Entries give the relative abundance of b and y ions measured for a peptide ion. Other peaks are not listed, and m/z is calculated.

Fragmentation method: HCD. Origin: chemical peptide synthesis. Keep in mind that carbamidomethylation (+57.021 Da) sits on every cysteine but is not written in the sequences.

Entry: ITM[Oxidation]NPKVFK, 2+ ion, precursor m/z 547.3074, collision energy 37
147.113 62 y1+
215.139 33 b2+
294.181 59 y2+
309.702 2 y5++
362.174 4 b3+
366.724 6 y6++
393.250 29 y3+
440.241 17 y7++
476.217 10 b4+
490.765 51 y8++
521.345 13 y4+
573.270 2 b5+
618.397 100 y5+
701.365 4 b6+
732.440 53 y6+
800.433 7 b7+
879.476 30 y7+
947.502 3 b8+
980.523 25 y8+

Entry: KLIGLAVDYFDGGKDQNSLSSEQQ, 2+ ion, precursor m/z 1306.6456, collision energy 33
147.076 29 y1+
242.186 21 b2+
275.135 63 y2+
355.270 75 b3+
404.178 13 y3+
412.292 35 b4+
491.210 19 y4+
525.376 100 b5+
578.242 37 y5+
596.413 88 b6+
691.326 15 y6+
695.481 93 b7+
778.358 10 y7+
796.920 3 b15++
810.508 88 b8+
860.949 4 b16++
892.401 6 y8+
917.970 4 b17++
961.486 4 b18++
973.572 29 b9+
1018.028 6 b19++
1020.459 6 y9+
1061.544 8 b20++
1105.060 3 b21++
1120.640 20 b10+
1135.486 3 y10+
1169.582 12 b22++
1233.611 13 b23++
1235.667 33 b11+
1242.598 4 y23++
1263.581 4 y11+
1292.688 4 b12+
1320.603 3 y12+
1349.710 3 b13+
1377.624 11 y13+

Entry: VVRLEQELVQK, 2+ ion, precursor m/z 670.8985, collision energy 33
147.113 31 y1+
199.144 2 b2+
275.171 36 y2+
355.245 7 b3+
363.219 5 b6++
374.240 17 y3+
427.740 25 b7++
468.329 3 b4+
484.282 12 b8++
487.324 8 y4+
571.830 1 y9++
597.372 13 b5+
725.430 13 b6+
744.425 3 y6+
854.473 92 b7+
967.557 91 b8+
986.552 4 y8+
1066.625 100 b9+
1194.684 33 b10+

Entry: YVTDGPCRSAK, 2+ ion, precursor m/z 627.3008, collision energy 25
147.113 9 y1+
218.150 3 y2+
263.139 49 b2+
305.182 3 y3+
364.187 7 b3+
388.198 37 y7++
445.711 4 y8++
461.283 3 y4+
479.214 62 b4+
496.235 73 y9++
536.235 2 b5+
545.769 12 y10++
554.248 3 b10++
718.366 11 y6+
775.388 100 y7+
890.415 13 y8+
949.420 2 b8+
991.463 43 y9+
1036.452 2 b9+
1107.489 10 b10+